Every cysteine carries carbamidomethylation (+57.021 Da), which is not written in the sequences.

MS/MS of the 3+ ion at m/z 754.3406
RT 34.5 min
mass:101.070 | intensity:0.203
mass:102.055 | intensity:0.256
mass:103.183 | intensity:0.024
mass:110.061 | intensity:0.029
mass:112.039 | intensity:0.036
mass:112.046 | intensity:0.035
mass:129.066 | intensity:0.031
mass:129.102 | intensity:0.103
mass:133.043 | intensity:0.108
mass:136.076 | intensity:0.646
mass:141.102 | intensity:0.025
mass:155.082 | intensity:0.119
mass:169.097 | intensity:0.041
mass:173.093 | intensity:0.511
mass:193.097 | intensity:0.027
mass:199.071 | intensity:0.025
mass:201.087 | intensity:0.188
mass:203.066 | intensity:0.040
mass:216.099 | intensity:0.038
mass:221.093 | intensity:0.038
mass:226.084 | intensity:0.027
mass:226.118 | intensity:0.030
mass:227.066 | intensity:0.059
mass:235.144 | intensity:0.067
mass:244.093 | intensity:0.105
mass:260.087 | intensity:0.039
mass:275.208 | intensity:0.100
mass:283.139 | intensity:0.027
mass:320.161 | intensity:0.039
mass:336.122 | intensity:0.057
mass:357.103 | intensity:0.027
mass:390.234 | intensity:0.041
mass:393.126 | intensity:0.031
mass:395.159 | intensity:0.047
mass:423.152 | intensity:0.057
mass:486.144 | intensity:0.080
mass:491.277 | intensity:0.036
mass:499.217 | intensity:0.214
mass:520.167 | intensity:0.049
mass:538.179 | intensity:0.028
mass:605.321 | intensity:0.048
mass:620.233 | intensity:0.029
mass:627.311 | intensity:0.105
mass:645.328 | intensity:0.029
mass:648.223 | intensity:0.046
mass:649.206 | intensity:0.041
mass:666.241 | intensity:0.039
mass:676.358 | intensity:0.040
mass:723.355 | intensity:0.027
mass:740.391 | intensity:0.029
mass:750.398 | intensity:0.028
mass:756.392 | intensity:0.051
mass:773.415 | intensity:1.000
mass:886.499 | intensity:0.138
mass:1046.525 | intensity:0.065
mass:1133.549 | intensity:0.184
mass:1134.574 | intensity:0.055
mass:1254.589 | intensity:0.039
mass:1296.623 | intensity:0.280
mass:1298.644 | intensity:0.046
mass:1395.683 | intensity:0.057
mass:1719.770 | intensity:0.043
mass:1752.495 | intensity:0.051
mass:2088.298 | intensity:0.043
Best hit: AEQDSDGYVYSCLPANTDKK
Reliability: confident, 99%
Modified residues: only the fixed ones
Formula: C95H145N25O37S
Calculated mass: 2259.9954 Da
Cleavages seen: 12 of 19
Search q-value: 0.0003
Source protein: Peptidase T (pepT, S5ZNZ6)
Residues: 57-76
Labelled peaks: immonium Q = 101.070 | immonium E = 102.055 | y(1)-H2O+ = 129.102 | immonium C(cam) = 133.043 | immonium Y = 136.076 | internal PA-CO = 141.102 | internal PA = 169.097 | a(2)+ = 173.093 | internal GY-CO = 193.097 | b(2)+ = 201.087 | internal DS = 203.066 | internal NT = 216.099 | internal GY = 221.093 | internal QD = 244.093 | internal SDG = 260.087 | y(2)+ = 275.208 | internal PAN = 283.139 | internal GYV = 320.161 | y(3)+ = 390.234 | internal SDGY = 423.152 | y(4)+ = 491.277 | y(5)+ = 605.321 | internal PANTDK = 627.311 | y(6)+ = 676.358 | y(7)-NH3+ = 756.392 | y(7)+ = 773.415 | y(8)+ = 886.499 | y(9)+ = 1046.525 | y(10)+ = 1133.549 | y(11)+ = 1296.623 | y(12)+ = 1395.683

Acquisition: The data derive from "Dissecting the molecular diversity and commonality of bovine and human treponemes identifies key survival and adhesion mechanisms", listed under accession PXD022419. The digestion used trypsin. MS/MS acquired on Q Exactive.